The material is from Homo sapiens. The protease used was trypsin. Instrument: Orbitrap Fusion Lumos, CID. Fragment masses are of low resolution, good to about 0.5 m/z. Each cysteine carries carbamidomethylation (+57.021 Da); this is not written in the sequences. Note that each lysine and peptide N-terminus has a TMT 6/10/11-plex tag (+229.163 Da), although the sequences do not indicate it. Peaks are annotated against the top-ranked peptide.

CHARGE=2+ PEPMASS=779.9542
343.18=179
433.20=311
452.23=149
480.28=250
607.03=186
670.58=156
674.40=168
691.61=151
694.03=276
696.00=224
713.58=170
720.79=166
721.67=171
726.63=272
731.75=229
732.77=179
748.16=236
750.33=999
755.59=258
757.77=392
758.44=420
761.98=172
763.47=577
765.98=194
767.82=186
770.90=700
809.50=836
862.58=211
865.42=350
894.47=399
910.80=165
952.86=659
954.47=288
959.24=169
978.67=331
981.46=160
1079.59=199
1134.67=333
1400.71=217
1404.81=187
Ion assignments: [(750.33, "y4"), (865.42, "y5"), (433.20, "y5^2"), (978.67, "y6"), (1079.59, "y7"), (343.18, "b1"), (480.28, "b2"), (809.50, "b5"), (452.23, "a2"), (770.90, "prec-18^2")]
Proposed sequence: LHTLDTCLK (secure, 99%)
Mods: only the fixed ones; Elemental formula: C63[13C]8H121N15[15N]2O19S; Mass error: -1.0 ppm; Bond coverage: 5 of 8; From protein: FAST kinase domain-containing protein 2, mitochondrial (FASTKD2, Q9NYY8); Organism: Homo sapiens; Neutral mass: 1557.894 Da; Residues the ladder does not order: T6-K9